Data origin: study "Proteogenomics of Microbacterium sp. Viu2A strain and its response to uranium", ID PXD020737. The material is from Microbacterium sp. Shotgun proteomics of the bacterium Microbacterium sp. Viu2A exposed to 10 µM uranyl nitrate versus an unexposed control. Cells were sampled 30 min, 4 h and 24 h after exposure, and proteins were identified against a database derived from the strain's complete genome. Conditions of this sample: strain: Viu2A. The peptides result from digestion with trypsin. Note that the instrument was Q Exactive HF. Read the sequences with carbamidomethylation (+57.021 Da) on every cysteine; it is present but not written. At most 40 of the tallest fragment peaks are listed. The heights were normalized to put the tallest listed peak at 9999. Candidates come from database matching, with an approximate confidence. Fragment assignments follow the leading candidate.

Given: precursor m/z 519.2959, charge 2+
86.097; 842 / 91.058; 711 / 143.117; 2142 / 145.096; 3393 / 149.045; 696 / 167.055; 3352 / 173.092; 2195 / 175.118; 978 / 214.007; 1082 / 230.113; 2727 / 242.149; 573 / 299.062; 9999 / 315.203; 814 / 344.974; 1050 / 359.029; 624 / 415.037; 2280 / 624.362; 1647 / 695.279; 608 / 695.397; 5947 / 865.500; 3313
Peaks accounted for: 175.118 y1 +R, 624.362 y5, 695.397 y6 +A, 865.500 y8 +GI, 173.092 b2 +TA, 230.113 b3 +G, 145.096 a2, 242.149 internal AGI, 86.097 imm(L/I)
ID: TAGIAAQHLR
Confidence in the match: 99%
Elemental formula: C44H76N16O13 | Theoretical neutral mass: 1036.5778 Da | Mass error: -0.5 ppm | Explained intensity: 48% | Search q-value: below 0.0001 | Observed mass: 1036.577 Da | Order taken from the database: T1-A2, A6-L9